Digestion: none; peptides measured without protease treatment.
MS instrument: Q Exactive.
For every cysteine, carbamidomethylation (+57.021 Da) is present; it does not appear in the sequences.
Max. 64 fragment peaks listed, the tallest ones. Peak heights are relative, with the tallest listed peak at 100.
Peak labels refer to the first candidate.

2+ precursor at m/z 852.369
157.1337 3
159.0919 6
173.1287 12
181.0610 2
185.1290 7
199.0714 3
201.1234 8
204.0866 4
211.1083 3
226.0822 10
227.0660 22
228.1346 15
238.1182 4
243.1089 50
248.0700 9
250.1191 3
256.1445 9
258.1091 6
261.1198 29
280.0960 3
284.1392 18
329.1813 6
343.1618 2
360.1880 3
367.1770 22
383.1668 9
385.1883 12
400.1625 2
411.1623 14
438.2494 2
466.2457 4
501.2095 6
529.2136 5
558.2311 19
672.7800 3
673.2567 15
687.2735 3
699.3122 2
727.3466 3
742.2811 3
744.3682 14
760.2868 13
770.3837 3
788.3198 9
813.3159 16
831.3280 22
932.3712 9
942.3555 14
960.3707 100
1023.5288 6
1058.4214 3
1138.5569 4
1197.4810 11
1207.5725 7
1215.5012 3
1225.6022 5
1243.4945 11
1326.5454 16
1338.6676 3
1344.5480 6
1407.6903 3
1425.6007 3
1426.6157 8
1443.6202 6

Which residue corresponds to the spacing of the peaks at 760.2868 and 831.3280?
The two peaks differ by 71.0412; this matches alanine (A), residue mass 71.0371.

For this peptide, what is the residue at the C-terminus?
Asparagine (N)

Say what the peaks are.
261.1198 is y(2), 360.1880 is y(3), 744.3682 is y(6), 411.1623 is b(4), 558.2311 is b(5), 673.2567 is b(6), 760.2868 is b(7), 831.3280 is b(8), 960.3707 is b(9), 529.2136 is b(10)++, 1243.4945 is b(11), 1344.5480 is b(12), 672.7800 is b(12)++, 1443.6202 is b(13), 243.1089 is y(2)-H2O, 343.1618 is y(3)-NH3, 727.3466 is y(6)-NH3, 742.2811 is b(7)-H2O, 813.3159 is b(8)-H2O, 942.3555 is b(9)-H2O, 1326.5454 is b(12)-H2O, 1425.6007 is b(13)-H2O, 383.1668 is a(4), 932.3712 is a(9), 1215.5012 is a(11), 173.1287 is TV-CO internal, 201.1234 is TV internal, 228.1346 is VQ internal, 256.1445 is PW-CO internal, 284.1392 is PW internal, 329.1813 is TVQ internal, 367.1770 is PWT-H2O internal, 385.1883 is PWT internal, 400.1625 is HFD internal, 501.2095 is DTHF internal, 159.0919 is immonium W

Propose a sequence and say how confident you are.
{"GDTHFDSAEPWTVQN": 0.99}

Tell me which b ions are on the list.
b4, b5, b6, b7, b8, b9, b10, b11, b12 and b13.

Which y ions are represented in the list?
y2, y3 and y6.

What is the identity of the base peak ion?
m/z: 960.3707 | Ion: b(9) | Description: the first 9 residues (GDTHFDSAE), charge 1+

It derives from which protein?
Matrix metalloproteinase-14 (Mmp14, P53690, Mus musculus), residues 211 to 225.